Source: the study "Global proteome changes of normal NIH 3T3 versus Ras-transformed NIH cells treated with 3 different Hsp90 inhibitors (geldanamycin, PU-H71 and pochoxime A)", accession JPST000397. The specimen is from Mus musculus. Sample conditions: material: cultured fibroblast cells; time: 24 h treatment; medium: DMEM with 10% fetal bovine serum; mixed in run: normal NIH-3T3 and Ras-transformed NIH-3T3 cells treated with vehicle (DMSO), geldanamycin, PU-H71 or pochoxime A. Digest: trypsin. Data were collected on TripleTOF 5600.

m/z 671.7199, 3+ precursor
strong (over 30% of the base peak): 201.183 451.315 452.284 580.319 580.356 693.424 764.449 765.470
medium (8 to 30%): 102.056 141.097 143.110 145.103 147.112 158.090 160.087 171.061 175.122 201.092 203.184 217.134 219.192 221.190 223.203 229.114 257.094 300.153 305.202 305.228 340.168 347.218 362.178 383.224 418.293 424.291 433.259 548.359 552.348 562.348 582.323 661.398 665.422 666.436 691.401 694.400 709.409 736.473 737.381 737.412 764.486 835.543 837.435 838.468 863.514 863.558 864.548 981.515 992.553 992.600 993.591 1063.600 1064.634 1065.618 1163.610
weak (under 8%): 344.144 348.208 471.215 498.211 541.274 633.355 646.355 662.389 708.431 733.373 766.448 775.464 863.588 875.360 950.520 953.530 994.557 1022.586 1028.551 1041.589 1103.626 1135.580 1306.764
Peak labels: 451.315 [y1 +K[iTRAQ8plex]]; 580.356 [y2 +E]; 708.431 [y3 +Q]; 950.520 [y5 +LE]; 452.284 [b1 +[iTRAQ8plex]-F]; 693.424 [b3 +QL]; 764.449 [b4 +A]; 863.514 [b5 +V]; 992.553 [b6 +E]; 1063.600 [b7 +A]; 562.348 [y2-H2O]; 691.401 [y3-NH3]; 424.291 [a1]; 552.348 [a2]; 665.422 [a3]; 300.153 [internal AVE]
What it could be:
* [iTRAQ8plex]-FQLAVEALEQEK[iTRAQ8plex] (prob. 99%)
Precursor error: -1.2 ppm; Cleavages seen: 9 of 11; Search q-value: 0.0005; Species: Mus musculus; Precursor neutral mass: 2012.138 Da; Order taken from the database: Q2-L3, L8-E9